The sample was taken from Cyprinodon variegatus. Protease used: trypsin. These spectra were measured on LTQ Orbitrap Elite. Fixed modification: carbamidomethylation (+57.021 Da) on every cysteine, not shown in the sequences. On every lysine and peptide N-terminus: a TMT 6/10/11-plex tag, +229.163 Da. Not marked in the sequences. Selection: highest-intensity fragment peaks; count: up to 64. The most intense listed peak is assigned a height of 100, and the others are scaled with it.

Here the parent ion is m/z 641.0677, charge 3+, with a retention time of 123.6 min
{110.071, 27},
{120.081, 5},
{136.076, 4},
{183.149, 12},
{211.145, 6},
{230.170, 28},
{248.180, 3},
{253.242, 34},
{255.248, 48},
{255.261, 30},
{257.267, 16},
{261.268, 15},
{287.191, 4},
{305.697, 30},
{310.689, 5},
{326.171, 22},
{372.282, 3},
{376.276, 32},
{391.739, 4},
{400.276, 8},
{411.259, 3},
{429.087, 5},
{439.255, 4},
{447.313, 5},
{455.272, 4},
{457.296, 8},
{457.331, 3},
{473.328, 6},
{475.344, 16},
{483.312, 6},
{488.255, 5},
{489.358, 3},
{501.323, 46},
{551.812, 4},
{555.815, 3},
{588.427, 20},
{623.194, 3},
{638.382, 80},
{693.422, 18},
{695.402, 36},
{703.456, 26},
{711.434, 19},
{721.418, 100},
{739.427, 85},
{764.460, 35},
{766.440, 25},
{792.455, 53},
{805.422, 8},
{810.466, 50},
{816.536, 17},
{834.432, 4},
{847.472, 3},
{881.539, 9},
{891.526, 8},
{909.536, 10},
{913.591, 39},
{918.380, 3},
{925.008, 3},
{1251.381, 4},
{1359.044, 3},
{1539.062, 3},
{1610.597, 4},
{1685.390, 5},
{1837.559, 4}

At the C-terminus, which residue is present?
Lysine, K.

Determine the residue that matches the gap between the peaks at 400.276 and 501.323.
Taking the difference yields 101.047, in agreement with threonine (T), residue mass 101.048.

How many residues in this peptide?
Its length is 14 residues.

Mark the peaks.
mz,ion
721.418,b5-H2O
739.427,b5
638.382,b4
792.455,b6-H2O
810.466,b6
501.323,b3
913.591,y6
764.460,b13-H2O++
376.276,y1
230.170,whole tag
110.071,H immonium
703.456,y4
326.171,internal PLD
588.427,y3
711.434,a5
816.536,y5
475.344,y2
183.149,internal PL-CO
909.536,b7
881.539,a7
400.276,b2
457.296,y6++
891.526,b7-H2O
473.328,a3
211.145,internal PL
483.312,b3-H2O
310.689,b4-H2O++
439.255,internal PLDL
455.272,b7++
287.191,b1
372.282,a2
457.331,y2-H2O

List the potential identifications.
GLTHTAVVPLDLVK
Chance of being right: 99%

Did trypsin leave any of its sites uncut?
Missed sites: 0.

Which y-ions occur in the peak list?
y1, y2, y3, y4, y5 and y6.